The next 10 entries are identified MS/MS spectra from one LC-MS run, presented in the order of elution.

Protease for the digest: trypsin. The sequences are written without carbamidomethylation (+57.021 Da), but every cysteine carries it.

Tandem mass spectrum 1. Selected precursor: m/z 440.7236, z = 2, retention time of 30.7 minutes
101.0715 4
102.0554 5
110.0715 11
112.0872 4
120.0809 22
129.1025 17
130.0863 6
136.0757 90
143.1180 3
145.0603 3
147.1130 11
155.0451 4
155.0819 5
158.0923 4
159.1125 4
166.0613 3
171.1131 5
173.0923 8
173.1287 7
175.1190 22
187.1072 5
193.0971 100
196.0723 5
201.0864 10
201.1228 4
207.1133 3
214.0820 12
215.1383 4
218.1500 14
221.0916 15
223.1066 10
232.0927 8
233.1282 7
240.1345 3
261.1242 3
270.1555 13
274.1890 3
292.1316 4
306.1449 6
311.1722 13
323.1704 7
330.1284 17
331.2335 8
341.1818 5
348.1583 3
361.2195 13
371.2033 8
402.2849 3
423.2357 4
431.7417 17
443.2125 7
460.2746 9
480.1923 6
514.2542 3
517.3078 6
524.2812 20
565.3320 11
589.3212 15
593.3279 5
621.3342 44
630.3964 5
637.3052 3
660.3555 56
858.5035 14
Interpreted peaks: y1 (147.1130); y2 (218.1500); y3 (331.2335); y4 (460.2746); y5 (589.3212); y6 (660.3555); b2 (221.0916); b3 (292.1316); y1-H2O (129.1025); y1-NH3 (130.0863); y2-NH3 (201.1228); a2 (193.0971); internal-AE-CO (173.0923); internal-AE (201.0864); internal-AEE (330.1284); internal-AEEL (443.2125); E immonium (102.0554); Y immonium (136.0757)
Match: GYAEELAK (near certain)

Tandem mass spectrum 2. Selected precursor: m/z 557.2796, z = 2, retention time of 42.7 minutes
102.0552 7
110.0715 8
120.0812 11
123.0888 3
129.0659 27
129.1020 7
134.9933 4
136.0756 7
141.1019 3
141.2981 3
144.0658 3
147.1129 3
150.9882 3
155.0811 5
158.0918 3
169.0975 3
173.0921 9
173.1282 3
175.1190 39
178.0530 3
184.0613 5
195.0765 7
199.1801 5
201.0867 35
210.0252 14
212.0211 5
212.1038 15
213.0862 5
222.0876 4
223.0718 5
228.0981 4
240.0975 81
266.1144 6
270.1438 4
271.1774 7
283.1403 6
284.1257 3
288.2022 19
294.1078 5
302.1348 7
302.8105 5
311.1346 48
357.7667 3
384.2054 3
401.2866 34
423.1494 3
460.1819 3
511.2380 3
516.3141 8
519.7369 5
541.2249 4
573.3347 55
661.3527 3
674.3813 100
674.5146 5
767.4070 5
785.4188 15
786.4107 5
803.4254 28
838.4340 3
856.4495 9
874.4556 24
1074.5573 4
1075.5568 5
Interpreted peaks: y1 (175.1190); y2 (288.2022); y3 (401.2866); y4 (516.3141); y5 (573.3347); y6 (674.3813); y7 (803.4254); y8 (874.4556); b2 (240.0975); b3 (311.1346); b5 (541.2249); y1-NH3 (158.0918); y2-NH3 (271.1774); y7-H2O (785.4188); y8-H2O (856.4495); b2-H2O (222.0876); b2-NH3 (223.0718); b3-NH3 (294.1078); b4-NH3 (423.1494); a2 (212.1038); a3 (283.1403); internal-AE-CO (173.0921); internal-AE (201.0867); internal-AET-H2O (284.1257); internal-AET (302.1348); E immonium (102.0552)
Match: (pyro)-QQAETGDILR (near certain)

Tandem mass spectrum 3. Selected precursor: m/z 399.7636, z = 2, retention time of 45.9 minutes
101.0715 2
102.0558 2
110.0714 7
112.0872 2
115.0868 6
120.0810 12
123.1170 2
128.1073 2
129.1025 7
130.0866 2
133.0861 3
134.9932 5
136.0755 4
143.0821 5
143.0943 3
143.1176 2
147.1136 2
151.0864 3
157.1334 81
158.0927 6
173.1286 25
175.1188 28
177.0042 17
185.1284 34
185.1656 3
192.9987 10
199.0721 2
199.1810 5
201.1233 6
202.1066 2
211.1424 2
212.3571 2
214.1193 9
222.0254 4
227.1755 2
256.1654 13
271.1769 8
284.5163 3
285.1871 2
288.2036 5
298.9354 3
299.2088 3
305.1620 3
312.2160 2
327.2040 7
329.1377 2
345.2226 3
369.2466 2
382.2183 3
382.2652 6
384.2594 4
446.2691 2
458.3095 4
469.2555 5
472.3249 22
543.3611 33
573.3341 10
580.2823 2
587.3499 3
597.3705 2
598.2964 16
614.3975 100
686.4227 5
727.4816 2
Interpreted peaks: y1 (175.1188); y2 (288.2036); y4 (472.3249); y5 (543.3611); y6 (614.3975); y7 (727.4816); b2 (185.1284); b3 (256.1654); b4 (327.2040); y1-NH3 (158.0927); y2-NH3 (271.1769); y3-NH3 (384.2594); y6-NH3 (597.3705); a2 (157.1334); a4 (299.2088); internal-AA-CO (115.0868); internal-AA (143.0821); internal-LL-CO (199.1810); internal-AAA (214.1193); internal-LL (227.1755); internal-AALL (369.2466); R-NH3 immonium (112.0872)
Match: ALAAALLR (near certain)

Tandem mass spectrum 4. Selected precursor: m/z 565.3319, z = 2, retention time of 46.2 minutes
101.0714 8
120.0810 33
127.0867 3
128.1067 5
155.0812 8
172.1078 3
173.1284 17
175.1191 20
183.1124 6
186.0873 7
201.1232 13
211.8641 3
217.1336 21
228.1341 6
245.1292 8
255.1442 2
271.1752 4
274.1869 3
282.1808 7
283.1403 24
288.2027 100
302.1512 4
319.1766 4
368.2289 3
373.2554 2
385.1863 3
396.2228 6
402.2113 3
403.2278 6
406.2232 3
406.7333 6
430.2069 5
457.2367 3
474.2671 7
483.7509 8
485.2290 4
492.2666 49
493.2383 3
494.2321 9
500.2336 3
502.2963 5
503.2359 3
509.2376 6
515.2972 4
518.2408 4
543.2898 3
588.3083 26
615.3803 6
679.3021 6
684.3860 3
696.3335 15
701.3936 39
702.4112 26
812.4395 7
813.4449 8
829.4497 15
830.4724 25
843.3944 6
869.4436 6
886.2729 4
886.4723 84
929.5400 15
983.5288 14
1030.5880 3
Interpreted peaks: y1 (175.1191); y2 (274.1869); y3 (373.2554); y4 (502.2963); y5 (615.3803); y6 (702.4112); y7 (830.4724); y8 (929.5400); y9 (1030.5880); b2 (201.1232); y7-NH3 (813.4449); y7-H2O²⁺ (406.7333); b2-H2O (183.1124); b3-H2O (282.1808); a2 (173.1284); Q immonium (101.0714)
Match: VTVQSLEVVR (near certain)
Looks chimeric with: FPGQLNADLR [z=2] - b2 (245.1292); y2 (288.2027); b3 (302.1512); y3 (403.2278); b4 (430.2069); y4 (474.2671); b5 (543.2898); y5 (588.3083); y6 (701.3936); y7 (829.4497); b8 (843.3944); y8 (886.4723); y9 (983.5288)

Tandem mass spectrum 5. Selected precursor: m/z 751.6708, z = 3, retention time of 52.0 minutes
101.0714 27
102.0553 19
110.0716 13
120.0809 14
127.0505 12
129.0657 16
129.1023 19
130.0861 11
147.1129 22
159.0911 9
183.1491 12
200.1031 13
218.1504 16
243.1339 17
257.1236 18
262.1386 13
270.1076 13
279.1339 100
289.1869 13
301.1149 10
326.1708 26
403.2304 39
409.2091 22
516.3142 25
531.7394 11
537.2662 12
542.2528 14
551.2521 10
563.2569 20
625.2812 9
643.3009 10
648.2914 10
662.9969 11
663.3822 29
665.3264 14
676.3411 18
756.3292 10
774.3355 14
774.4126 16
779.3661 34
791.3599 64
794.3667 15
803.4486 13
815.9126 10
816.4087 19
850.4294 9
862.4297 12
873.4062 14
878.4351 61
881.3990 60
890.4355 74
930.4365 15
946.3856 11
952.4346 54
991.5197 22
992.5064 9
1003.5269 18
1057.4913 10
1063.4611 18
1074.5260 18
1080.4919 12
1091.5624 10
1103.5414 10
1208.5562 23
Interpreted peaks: y1 (147.1129); y2 (262.1386); y3 (409.2091); y4 (537.2662); y5 (665.3264); y6 (794.3667); y7 (881.3990); y8 (952.4346); y9 (1080.4919); y11 (1208.5562); b3 (270.1076); b9 (946.3856); y1-H2O (129.1023); y1-NH3 (130.0861); y5-NH3 (648.2914); y9-NH3 (1063.4611); y9-H2O²⁺ (531.7394); internal-GAQ (257.1236); internal-DPL (326.1708); Q immonium (101.0714); E immonium (102.0553); F immonium (120.0809)
Match: GDPLDTDTMVGAQASEQQFDK (near certain)

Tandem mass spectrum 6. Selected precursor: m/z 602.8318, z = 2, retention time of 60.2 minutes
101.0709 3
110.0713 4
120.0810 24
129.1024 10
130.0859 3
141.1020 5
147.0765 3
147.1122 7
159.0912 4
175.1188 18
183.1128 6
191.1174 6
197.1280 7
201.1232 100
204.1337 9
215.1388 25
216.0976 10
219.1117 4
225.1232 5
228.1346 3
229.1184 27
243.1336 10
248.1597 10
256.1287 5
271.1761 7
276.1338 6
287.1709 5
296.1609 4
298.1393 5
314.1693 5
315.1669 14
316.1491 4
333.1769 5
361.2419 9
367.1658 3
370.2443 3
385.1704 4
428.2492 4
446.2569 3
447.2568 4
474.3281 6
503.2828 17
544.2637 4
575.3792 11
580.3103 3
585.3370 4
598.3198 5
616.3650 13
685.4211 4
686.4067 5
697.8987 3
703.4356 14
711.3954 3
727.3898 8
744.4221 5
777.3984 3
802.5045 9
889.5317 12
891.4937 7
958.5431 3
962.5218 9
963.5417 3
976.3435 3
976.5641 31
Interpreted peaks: y1 (147.1122); y2 (204.1337); y3 (333.1769); y4 (446.2569); y5 (503.2828); y6 (616.3650); y7 (744.4221); y8 (891.4937); y9 (962.5218); b2 (243.1336); b3 (314.1693); y1-H2O (129.1024); y1-NH3 (130.0859); y3-H2O (315.1669); y3-NH3 (316.1491); y4-H2O (428.2492); y7-NH3 (727.3898); b2-H2O (225.1232); b3-H2O (296.1609); a2 (215.1388); Q immonium (101.0709); F immonium (120.0810)
Match: ELAFQLGLEGK (near certain)
Looks chimeric with: DLSSVQTLLTK [z=2] - b2 (229.1184); y2 (248.1597); y3 (361.2419); y4 (474.3281); y6 (703.4356); y7 (802.5045); y8 (889.5317); y9 (976.5641)

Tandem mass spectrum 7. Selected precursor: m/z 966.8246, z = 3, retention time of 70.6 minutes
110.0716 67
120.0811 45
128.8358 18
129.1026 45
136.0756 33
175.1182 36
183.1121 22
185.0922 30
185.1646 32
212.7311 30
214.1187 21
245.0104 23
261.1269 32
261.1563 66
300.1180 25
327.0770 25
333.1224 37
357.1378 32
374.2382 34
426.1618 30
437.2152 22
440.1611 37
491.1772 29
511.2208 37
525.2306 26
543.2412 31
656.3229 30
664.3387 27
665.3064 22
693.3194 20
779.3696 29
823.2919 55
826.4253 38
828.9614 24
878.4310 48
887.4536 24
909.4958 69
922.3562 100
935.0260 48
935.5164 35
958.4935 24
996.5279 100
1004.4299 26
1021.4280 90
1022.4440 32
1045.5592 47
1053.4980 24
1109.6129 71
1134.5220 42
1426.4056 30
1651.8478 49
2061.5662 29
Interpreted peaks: y2 (261.1563); y3 (374.2382); y8 (909.4958); y9 (996.5279); y10 (1109.6129); y16 (1651.8478); y16²⁺ (826.4253); b3 (333.1224); b7 (823.2919); b8 (922.3562); b9 (1021.4280); b10 (1134.5220); y1-H2O (129.1026); internal-PSD (300.1180); internal-PSDG (357.1378); internal-PDDY (491.1772); internal-PSDGSV (543.2412); Y immonium (136.0756)
Match: M(ox)ANPDDYVVLIPSDGSVISGYTTIINK (very likely)

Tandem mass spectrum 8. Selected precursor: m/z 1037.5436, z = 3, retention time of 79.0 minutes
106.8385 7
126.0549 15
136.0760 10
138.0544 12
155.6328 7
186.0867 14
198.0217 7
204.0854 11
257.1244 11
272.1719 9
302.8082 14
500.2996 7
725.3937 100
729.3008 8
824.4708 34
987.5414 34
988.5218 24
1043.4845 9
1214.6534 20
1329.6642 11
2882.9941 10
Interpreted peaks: y2 (272.1719); y6 (725.3937); y7 (824.4708); y8 (987.5414); y11 (1214.6534); y12 (1329.6642); b2 (186.0867); b3 (257.1244); b10 (1043.4845); Y immonium (136.0760)
Match: GQAPALNFEDVLLAGLATDGGLYVPENLPR (very likely)

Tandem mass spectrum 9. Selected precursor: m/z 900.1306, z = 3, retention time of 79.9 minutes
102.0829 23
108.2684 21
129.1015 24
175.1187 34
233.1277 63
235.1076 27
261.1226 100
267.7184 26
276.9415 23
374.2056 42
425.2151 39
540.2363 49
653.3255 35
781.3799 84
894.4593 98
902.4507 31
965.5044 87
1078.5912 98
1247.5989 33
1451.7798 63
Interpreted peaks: y1 (175.1187); y3 (425.2151); y4 (540.2363); y5 (653.3255); y6 (781.3799); y7 (894.4593); y8 (965.5044); y9 (1078.5912); y12 (1451.7798); b8 (902.4507); b11 (1247.5989); a2 (235.1076); internal-PY-CO (233.1277); internal-PY (261.1226); internal-PYL (374.2056)
Match: DFSKLPDVMDVPYLLAIQLDSYR (very likely)

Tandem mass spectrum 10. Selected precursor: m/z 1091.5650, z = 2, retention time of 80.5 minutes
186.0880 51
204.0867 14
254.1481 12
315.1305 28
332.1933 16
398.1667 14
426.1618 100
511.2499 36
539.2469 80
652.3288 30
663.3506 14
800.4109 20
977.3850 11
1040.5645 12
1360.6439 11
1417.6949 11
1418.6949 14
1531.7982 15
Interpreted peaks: y4 (332.1933); y7 (663.3506); y8 (800.4109); b4 (426.1618); b5 (539.2469); b6 (652.3288); a4 (398.1667); a5 (511.2499); internal-GQ (186.0880); internal-EGQ (315.1305)
Match: (pyro)-QEGQIILFIDELHTMVGAGK (very likely)